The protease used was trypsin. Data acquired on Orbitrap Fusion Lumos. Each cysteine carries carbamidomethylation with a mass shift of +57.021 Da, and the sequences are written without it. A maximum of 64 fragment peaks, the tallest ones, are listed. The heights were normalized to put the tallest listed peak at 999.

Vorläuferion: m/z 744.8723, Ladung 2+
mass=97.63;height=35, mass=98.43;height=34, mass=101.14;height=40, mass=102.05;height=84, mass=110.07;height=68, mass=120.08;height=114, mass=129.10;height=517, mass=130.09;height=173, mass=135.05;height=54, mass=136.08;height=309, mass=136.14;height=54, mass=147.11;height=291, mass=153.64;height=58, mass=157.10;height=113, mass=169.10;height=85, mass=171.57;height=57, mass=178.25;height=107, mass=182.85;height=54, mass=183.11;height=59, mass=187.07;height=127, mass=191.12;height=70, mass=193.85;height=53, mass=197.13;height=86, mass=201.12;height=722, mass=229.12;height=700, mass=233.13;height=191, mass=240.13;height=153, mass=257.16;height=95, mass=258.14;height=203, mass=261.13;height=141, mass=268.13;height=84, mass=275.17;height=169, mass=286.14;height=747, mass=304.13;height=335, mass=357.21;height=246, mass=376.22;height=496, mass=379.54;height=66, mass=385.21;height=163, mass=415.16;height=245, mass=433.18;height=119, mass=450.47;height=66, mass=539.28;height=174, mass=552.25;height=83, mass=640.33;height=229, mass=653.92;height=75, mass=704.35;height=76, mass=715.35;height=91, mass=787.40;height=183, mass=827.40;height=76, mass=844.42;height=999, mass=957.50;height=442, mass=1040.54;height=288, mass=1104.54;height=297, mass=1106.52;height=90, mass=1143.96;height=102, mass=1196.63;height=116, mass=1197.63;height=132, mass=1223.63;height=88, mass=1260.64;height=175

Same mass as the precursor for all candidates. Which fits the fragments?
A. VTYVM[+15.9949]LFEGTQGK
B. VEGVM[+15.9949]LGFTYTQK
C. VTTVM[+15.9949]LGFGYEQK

VEGVM[+15.9949]LGFTYTQK (B). b and y ions matched: 2 for A, 12 for B and 3 for C.

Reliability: 99%
Annotated peaks: 147.11 [y1+], 275.17 [y2+], 376.22 [y3+], 539.28 [y4+], 640.33 [y5+], 787.40 [y6+], 844.42 [y7+], 957.50 [y8+], 1104.54 [y9+], 229.12 [b2+], 286.14 [b3+], 385.21 [b4+], 129.10 [y1-H2O+], 130.09 [y1-NH3+], 257.16 [y2-H2O+], 1040.54 [y9-CH4SO+], 1196.63 [y11-CH4SO+], 268.13 [b3-H2O+], 201.12 [a2+], 258.14 [a3+], 357.21 [a4+], 157.10 [int. GV], 187.07 [int. EG], 233.13 [int. M[+15.9949]L-CO], 261.13 [int. M[+15.9949]L], 304.13 [int. GVM[+15.9949]], 433.18 [int. EGVM[+15.9949]], 102.05 [imm. E], 120.08 [imm. F], 136.08 [imm. Y], 1197.63 [y11-CH4SO+ iso1]